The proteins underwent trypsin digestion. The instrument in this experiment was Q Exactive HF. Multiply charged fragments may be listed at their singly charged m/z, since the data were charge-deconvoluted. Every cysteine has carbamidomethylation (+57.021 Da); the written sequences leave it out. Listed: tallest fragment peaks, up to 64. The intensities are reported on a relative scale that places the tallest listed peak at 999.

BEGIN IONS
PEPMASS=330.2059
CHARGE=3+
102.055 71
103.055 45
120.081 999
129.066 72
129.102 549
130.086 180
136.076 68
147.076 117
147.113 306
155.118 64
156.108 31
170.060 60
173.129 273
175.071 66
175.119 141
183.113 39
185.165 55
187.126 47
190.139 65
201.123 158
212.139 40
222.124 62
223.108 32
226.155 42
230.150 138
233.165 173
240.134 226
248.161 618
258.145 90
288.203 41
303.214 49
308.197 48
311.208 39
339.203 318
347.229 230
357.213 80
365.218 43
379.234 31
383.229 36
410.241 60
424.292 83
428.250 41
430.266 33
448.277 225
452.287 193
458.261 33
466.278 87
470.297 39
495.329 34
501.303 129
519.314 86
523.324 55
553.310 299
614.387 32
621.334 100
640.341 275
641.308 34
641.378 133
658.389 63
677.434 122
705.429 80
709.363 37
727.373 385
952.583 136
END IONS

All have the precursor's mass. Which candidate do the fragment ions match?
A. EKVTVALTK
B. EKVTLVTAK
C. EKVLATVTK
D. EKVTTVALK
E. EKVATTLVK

Best fit: C
For the b and y ions, the match counts are 5 for A, 4 for B, 8 for C, 5 for D and 4 for E.

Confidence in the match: 99%
Interpreted peaks: a(1) = 102.055, y(1)-H2O = 129.102, y(1)-NH3 = 130.086, y(1) = 147.113, a(2) = 230.150, b(2)-H2O = 240.134, y(2) = 248.161, b(2) = 258.145, b(3)-H2O = 339.203, y(3) = 347.229, b(3) = 357.213, y(4)-H2O = 430.266, y(4) = 448.277, b(4)-H2O = 452.287, b(4) = 470.297, y(5)-H2O = 501.303, y(5) = 519.314, b(5)-H2O = 523.324, y(6)-H2O = 614.387